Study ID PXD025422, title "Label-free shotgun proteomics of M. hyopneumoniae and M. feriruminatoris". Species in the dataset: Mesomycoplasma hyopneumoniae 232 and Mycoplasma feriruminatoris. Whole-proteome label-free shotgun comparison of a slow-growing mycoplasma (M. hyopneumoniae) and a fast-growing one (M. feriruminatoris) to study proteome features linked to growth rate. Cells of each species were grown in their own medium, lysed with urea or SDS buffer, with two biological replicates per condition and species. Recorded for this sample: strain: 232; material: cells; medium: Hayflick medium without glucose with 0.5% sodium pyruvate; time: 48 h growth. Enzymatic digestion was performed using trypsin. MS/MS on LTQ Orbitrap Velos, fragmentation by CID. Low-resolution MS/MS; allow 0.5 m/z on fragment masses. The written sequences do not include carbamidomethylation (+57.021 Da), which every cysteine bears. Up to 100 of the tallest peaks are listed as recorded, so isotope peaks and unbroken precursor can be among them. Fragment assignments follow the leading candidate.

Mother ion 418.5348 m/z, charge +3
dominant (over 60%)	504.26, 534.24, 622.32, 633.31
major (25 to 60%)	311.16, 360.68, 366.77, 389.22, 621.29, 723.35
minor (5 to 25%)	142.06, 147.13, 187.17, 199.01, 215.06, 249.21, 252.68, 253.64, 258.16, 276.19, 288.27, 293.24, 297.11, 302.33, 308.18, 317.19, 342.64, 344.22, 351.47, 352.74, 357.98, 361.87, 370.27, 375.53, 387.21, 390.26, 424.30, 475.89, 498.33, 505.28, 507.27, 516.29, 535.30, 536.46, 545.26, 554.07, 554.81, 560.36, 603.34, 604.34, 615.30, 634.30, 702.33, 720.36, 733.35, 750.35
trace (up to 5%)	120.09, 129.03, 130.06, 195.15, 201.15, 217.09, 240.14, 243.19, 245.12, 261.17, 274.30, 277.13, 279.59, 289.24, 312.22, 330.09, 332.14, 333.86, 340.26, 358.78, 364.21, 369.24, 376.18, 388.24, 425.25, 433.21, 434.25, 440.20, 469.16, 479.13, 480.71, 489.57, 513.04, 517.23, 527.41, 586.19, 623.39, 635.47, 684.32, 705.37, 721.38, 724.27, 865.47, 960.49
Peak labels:
ion	m/z
y1+ +K	147.13
y2+ +E	276.19
y3+ +L	389.22
y4+ +D	504.26
y4++	252.68
y5+ +E	633.31
y5++	317.19
y6+ +S	720.36
y6++	360.68
b2+ +KE	258.16
b3+ +E	387.21
b4+ +F	534.24
b5+ +S	621.29
b5++	311.16
b6+ +E	750.35
b6++	375.53
b7++ +D	433.21
y5-H2O+	615.30
b2-H2O+	240.14
b4-H2O+	516.29
b5-H2O++	302.33
b6-NH3+	733.35
b6-H2O++	366.77
b9-H2O++	545.26
immonium F	120.09
b3+ isotope	388.24
y3+ isotope	390.26
y4+ isotope	505.28
b4+ isotope	535.30
y5+ isotope	634.30
y6+ isotope	721.38
Proposed peptides:
1) KEEFSEDLEK - secure, 99%
Modifications: none | Intensity explained: 56% | Bond coverage: 8 of 9 | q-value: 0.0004 | Protein: Ribosome releasing factor (frr, Q600A5) | Protein positions: 146-155 | Observed mass: 1252.583 Da | Residues whose order the peaks leave open: K1-E2